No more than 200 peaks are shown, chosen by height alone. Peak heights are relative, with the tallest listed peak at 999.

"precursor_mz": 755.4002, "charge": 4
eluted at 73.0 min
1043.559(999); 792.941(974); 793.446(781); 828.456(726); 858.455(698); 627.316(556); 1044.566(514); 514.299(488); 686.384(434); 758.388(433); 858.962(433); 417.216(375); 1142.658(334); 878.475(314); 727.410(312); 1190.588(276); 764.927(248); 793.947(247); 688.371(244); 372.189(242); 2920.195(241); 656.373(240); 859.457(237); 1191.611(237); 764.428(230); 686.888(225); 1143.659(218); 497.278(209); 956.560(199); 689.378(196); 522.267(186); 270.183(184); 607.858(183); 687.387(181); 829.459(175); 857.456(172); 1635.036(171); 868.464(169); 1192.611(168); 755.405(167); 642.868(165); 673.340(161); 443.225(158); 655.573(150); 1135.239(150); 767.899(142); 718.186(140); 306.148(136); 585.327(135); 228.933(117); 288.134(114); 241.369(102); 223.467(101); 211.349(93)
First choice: VLGM(ox)PPFVADFLMGGVSAAVSKTAAAPIER (confidence 99%)
PTMs: oxidation on M4
Elemental formula: C136H220N34O39S2
Monoisotopic mass: 3017.5718 Da
Error: -0.0 ppm
Bond coverage: 17 of 29
Protein match: ADP/ATP translocase (FUG_LOCUS355984, A0A2H3FKN8)
Location: 9-38
Neutral mass: 3017.572 Da
Fragment assignments: b3 = 270.183 | b4 = 417.216 | y4-NH3 = 497.278 | y4 = 514.299 | y5 = 585.327 | int(PPFVAD) = 627.316 | y13^2+ = 642.868 | y6 = 656.373 | y14^2+ = 686.384 | y14^2+ iso1 = 686.888 | y14^2+ iso2 = 687.387 | y7 = 727.410 | precursor^4+ = 755.405 | b7 = 758.388 | y16^2+ = 764.428 | y16^2+ iso1 = 764.927 | y17^2+ = 792.941 | y17^2+ iso1 = 793.446 | y17^2+ iso2 = 793.947 | y8 = 828.456 | a8 = 829.459 | b8 = 857.456 | y18^2+ = 858.455 | y18^2+ iso1 = 858.962 | y18^2+ iso2 = 859.457 | y9 = 956.560 | y11 = 1142.658 | y11 iso1 = 1143.659 | b11 = 1190.588

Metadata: Species of origin: Fusarium graminearum. Stress granule-enriched fraction separated by SDS-PAGE; bands excised and trypsin digested; EASY-nLC-1000 with PepMap C18, 90 min gradient; Q Exactive, positive mode, data-dependent top-10 HCD. Conditions of this sample: extract: stress granule-enriched fraction. enzyme=trypsin. Spectrometer: Q Exactive.